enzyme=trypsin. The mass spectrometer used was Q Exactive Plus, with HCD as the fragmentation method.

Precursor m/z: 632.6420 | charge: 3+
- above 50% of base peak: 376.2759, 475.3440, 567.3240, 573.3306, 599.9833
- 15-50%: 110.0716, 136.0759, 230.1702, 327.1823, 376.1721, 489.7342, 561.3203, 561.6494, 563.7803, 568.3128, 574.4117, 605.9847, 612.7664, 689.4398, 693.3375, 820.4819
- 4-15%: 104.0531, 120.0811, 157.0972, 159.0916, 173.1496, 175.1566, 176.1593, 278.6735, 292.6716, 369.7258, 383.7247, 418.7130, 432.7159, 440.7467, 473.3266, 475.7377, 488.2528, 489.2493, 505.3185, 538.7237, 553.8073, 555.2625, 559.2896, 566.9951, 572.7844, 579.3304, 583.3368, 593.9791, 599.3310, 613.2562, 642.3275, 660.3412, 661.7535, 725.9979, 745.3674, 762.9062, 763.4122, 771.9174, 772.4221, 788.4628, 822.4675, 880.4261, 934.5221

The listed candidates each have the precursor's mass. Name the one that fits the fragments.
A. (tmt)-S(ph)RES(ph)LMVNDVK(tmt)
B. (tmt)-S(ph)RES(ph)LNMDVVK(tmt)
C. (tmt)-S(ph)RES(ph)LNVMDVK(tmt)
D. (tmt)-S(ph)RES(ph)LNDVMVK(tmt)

B, (tmt)-S(ph)RES(ph)LNMDVVK(tmt). b and y ions with a match: 3 for A, 8 for B, 5 for C and 5 for D.

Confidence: 99%
Ion assignments: 376.2759 y1 +K(tmt); 475.3440 y2 +V; 574.4117 y3 +V; 689.4398 y4 +D; 820.4819 y5 +M; 934.5221 y6 +N; 538.7237 b6²⁺; 661.7535 b8²⁺ +MD; 292.6716 b3-H3PO4²⁺; 376.1721 b4-H3PO4²⁺; 432.7159 b5-H3PO4²⁺; 489.7342 b6-H3PO4²⁺; 612.7664 b8-H3PO4²⁺; 599.9833 precursor-H3PO4³⁺; 104.0531 M immonium; 230.1702 whole tag